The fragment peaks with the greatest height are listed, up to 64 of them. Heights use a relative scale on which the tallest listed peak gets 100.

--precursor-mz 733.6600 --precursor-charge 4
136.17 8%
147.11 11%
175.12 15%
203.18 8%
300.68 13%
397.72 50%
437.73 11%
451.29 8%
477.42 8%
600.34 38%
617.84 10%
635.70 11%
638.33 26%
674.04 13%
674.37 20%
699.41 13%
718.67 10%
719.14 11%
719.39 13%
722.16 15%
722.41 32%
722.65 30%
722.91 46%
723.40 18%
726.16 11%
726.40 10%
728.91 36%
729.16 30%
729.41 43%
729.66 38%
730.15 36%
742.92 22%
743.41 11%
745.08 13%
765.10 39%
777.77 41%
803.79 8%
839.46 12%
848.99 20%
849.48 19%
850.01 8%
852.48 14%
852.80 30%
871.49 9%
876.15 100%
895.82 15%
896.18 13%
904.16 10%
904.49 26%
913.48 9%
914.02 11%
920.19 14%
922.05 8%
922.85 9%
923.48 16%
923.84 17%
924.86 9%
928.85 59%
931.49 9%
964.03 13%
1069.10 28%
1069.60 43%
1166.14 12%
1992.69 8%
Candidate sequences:
#1 [iTRAQ8plex]-AFDRPITELVTLSRDNVVPSLGAR selected as M+1	0.75
#2 another sequence or form	0.25
Measured neutral mass: 2930.611 Da (M+1 peak)
Peak annotations: y1 at 175.12; y6++ at 300.68; b4++ at 397.72; b5-NH3++ at 437.73; y6 at 600.34; b8++ at 617.84; b9++ at 674.37; y7 at 699.41; p-H2O++++ at 728.91; p-NH3++++ at 729.16; p-NH3++++ isotope at 729.41; p-NH3++++ 2nd isotope at 729.66; y14++ at 742.92; y21+++ at 765.10; b18+++ at 777.77; y16++ at 848.99; y23+++ at 852.48; b22+++ at 895.82; y18++ at 964.03; y20++ at 1069.10; y20++ isotope at 1069.60; b18++ at 1166.14

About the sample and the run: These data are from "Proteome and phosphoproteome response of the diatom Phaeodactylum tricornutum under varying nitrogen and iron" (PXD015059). The sample derives from Phaeodactylum tricornutum. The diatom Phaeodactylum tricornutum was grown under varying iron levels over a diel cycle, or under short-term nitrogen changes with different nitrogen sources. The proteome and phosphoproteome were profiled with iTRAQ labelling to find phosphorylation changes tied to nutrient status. Recorded for this sample: material: cells. Enzyme: trypsin. Spectrometer: LTQ Orbitrap Velos.